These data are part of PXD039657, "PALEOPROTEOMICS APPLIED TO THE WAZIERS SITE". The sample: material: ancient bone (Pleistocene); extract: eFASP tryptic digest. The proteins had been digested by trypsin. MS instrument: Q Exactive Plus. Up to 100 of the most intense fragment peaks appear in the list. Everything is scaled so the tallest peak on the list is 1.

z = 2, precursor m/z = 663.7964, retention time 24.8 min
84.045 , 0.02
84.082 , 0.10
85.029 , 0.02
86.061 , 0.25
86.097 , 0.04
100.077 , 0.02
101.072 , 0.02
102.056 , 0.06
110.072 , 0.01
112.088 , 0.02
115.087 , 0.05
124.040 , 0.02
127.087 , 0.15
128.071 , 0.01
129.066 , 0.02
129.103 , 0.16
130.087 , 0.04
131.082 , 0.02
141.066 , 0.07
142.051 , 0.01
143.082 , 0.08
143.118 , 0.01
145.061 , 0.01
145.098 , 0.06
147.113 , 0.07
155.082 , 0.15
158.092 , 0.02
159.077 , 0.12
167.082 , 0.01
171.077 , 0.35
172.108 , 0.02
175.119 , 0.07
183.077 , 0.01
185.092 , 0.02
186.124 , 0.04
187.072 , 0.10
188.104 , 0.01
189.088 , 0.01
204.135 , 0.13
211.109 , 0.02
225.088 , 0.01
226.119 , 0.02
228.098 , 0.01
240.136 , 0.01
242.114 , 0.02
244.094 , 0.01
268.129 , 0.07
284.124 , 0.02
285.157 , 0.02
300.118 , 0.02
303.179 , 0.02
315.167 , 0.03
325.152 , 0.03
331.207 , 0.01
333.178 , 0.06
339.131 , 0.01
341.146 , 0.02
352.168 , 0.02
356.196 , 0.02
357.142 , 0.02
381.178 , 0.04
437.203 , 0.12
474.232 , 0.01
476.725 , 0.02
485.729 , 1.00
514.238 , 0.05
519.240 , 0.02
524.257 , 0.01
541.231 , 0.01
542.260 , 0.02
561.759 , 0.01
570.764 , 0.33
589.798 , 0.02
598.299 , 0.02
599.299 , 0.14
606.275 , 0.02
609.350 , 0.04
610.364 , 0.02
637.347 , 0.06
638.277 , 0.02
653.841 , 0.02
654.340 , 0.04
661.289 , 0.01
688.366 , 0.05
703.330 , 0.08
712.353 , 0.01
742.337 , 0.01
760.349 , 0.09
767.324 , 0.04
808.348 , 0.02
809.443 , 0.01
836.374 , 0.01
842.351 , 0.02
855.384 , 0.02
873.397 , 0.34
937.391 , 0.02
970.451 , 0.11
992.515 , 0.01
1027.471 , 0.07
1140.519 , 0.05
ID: GEP[Oxidation]GPP[Oxidation]GP[Oxidation]AGEEGK [favoured]
Precursor neutral mass: 1325.578 Da
Fragment annotation: 84.045 is imm E-H2O | 84.082 is imm K-NH3 | 101.072 is int(AG-CO) | 102.056 is imm E | 127.087 is int(GP-CO) | 129.066 is int(AG) | 129.103 is y1-H2O | 130.087 is y1-NH3 | 143.082 is int(P[Oxidation]G-CO) | 147.113 is y1 | 155.082 is int(GP) | 159.077 is a2 | 171.077 is int(P[Oxidation]G) | 185.092 is int(P[Oxidation]A) | 186.124 is y2-H2O | 187.072 is b2 | 204.135 is y2 | 211.109 is int(PP[Oxidation]) | 242.114 is int(GP[Oxidation]A) | 268.129 is int(P[Oxidation]GP) | 284.124 is int(P[Oxidation]GP[Oxidation]) | 300.118 is b3 | 315.167 is y3-H2O | 325.152 is int(GPP[Oxidation]G) | 333.178 is y3 | 339.131 is b4-H2O | 352.168 is y7 2+ | 357.142 is b4 | 381.178 is int(P[Oxidation]GPP[Oxidation]) | 437.203 is y9 2+ | 476.725 is y10-H2O 2+ | 485.729 is y10 2+ | 514.238 is y11 2+ | 519.240 is y5 | 561.759 is y12-H2O 2+ | 570.764 is y12 2+ | 703.330 is y7 | 742.337 is y8-H2O | 760.349 is y8 | 808.348 is b9 | 855.384 is y9-H2O | 873.397 is y9 | 970.451 is y10 | 1027.471 is y11 | 1140.519 is y12